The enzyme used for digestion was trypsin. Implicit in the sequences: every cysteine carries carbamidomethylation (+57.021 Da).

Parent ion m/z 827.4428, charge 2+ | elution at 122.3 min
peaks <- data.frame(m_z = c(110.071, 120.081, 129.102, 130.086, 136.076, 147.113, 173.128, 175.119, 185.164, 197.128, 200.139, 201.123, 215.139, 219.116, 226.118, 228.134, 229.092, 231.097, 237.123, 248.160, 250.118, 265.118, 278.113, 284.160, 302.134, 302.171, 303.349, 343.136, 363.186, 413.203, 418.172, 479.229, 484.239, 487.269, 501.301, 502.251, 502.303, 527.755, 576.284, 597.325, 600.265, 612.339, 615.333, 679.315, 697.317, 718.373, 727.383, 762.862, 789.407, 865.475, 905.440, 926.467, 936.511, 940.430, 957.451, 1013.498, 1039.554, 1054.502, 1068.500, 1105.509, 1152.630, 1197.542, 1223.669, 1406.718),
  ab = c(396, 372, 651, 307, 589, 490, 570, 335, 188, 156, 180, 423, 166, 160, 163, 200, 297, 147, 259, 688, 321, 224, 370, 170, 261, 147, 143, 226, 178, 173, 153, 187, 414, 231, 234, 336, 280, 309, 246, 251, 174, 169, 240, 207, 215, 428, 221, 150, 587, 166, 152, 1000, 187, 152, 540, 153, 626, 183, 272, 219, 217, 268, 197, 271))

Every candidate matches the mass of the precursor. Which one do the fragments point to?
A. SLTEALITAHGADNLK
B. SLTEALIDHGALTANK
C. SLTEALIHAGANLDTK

Answer: C (SLTEALIHAGANLDTK). Counting the matched b and y ions gives 11 for A, 11 for B and 18 for C.

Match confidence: very strong
Ion assignments: Imm-H = 110.07; y1-H2O = 129.10; y1-NH3 = 130.09; y1 = 147.11; a2 = 173.13; LT-H2O internal = 197.13; NL-CO internal = 200.14; b2 = 201.12; LT internal = 215.14; NL internal = 228.13; TE internal = 231.10; y2 = 248.16; b3-H2O = 284.16; TEA internal = 302.13; b3 = 302.17; y3 = 363.19; b4-H2O = 413.20; b5-H2O = 484.24; b5 = 502.25; b6-H2O = 597.33; y12^2 = 612.34; b6 = 615.33; y7 = 718.37; y14^2 = 727.38; y8 = 789.41; b8 = 865.48; y9 = 926.47; b9 = 936.51; y10 = 1039.55; y11 = 1152.63; y12 = 1223.67; b14 = 1406.72